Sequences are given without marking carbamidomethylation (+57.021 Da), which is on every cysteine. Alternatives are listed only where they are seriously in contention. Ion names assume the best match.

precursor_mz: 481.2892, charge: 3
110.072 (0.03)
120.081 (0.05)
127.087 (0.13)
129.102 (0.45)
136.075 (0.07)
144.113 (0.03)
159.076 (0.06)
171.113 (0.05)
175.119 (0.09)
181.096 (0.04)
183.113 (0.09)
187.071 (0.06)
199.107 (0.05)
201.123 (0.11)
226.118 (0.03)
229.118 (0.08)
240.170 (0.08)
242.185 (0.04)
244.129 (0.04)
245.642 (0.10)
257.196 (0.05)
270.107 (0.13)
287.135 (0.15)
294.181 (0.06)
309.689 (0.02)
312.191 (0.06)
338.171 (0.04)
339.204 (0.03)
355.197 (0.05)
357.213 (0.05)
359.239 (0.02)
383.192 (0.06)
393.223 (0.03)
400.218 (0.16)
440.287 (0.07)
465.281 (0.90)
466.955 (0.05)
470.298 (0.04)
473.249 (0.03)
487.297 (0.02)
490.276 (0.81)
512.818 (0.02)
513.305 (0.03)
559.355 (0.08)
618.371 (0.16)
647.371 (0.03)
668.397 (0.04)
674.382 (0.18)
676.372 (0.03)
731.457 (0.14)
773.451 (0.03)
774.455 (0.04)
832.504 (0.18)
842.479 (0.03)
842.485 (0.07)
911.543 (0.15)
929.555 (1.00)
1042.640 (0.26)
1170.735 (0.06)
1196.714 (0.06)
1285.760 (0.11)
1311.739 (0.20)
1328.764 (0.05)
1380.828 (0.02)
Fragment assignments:
120.081  imm(F)
171.113  PT-CO internal
175.119  y1
181.096  PT-H2O internal
199.107  PT internal
201.123  a2
229.118  b2
242.185  LK internal
245.642  y4 2+
287.135  DK[+43.0058] internal
294.181  IPT-H2O internal
309.689  y5 2+
312.191  IPT internal
383.192  b3-NH3
393.223  y3
400.218  b3
440.287  PTLK internal
465.281  y8 2+
473.249  y4-NH3
490.276  y4
512.818  y9-H2O 2+
513.305  b4
618.371  y5
731.457  y6
832.504  y7
911.543  y8-H2O
929.555  y8
1042.640  y9
1196.714  y10-NH3
1311.739  y11-NH3
1328.764  y11
Peptide candidates: {"LDK[+43.0058]IPTLKPAFR": "85%"}
Elemental formula: C67H112N18O17; Monoisotopic mass: 1440.8453 Da; Precursor mass error: +0.3 ppm; Precursor neutral mass: 1440.846 Da

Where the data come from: This one is from Pseudomonas aeruginosa BWHPSA046. Sample details: strain: PAO1; material: total cell lysate; extract: streptavidin enrichment of desthiobiotin-clicked proteins. Digestion protease: trypsin. Instrument for these spectra: Q Exactive Plus. Note that fragments of known charge are reported as if singly charged.